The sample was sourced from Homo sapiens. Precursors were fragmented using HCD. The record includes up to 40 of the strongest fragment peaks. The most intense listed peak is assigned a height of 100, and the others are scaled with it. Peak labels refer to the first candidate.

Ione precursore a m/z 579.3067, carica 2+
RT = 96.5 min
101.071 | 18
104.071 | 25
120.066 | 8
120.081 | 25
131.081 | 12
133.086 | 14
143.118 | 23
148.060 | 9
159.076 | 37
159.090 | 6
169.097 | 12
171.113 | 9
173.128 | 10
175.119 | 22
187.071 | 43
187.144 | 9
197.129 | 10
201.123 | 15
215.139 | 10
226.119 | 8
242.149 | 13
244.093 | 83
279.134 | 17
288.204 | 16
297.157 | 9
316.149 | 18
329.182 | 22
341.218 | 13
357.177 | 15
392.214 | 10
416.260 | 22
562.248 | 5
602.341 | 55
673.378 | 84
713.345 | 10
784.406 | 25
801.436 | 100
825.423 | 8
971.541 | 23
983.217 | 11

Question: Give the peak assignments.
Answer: 175.119 [y1+]; 288.204 [y2+]; 416.260 [y3+]; 602.341 [y4+]; 673.378 [y5+]; 801.436 [y6+]; 971.541 [y8+]; 187.071 [b2+]; 244.093 [b3+]; 357.177 [b4+]; 784.406 [y6-NH3+]; 159.076 [a2+]; 329.182 [a4+]; 143.118 [GL-CO internal]; 171.113 [GL internal]; 242.149 [LQ internal]; 101.071 [Q immonium]; 159.090 [W immonium]

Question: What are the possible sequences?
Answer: DAGLQAWQLR, high